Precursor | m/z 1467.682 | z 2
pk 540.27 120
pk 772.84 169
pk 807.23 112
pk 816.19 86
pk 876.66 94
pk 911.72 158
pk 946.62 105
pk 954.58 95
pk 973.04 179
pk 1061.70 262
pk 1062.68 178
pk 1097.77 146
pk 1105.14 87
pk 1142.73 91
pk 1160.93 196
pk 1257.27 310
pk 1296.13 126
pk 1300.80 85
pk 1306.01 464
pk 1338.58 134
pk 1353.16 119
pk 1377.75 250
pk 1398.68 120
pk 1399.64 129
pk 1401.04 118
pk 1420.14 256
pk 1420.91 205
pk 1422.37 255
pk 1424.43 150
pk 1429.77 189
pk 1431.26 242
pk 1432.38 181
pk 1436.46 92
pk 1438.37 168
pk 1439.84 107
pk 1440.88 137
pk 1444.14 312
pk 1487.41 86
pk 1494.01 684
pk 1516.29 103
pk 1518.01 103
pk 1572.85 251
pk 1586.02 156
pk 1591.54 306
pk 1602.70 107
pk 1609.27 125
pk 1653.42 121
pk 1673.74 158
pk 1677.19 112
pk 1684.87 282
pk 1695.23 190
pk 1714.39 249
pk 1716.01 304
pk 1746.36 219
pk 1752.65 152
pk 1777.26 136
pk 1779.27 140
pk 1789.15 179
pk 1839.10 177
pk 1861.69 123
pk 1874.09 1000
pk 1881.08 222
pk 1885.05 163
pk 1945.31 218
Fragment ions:
  1061.70 b10
  1062.68 b10 13C
  1494.01 y16
  1777.26 y19
  1839.10 b19
  1874.09 y20
  1945.31 y21
Leading candidate: EVEDTEASEAPPADPASAAIEGGEAPAPQK, 90%
Intensity explained: 22%; Bonds covered: 5 of 29; Source protein: Uncharacterized protein CR88-2 (CR88-2, D8TAK0); Location: 314-343; Species: Selaginella moellendorffii; Order not fixed by the main ion series: E1-E9, P12-D14, P15-A19, I20-K30

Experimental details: Sample organism: Selaginella moellendorffii. Experimental condition: run type: fraction series; material: green tissue; extract: native protein extract, size exclusion chromatography; fraction: SEC fraction 05. Proteolytic enzyme: trypsin. The instrument in this experiment was Orbitrap Fusion Lumos. Expect fragment mass errors of up to 0.5 m/z.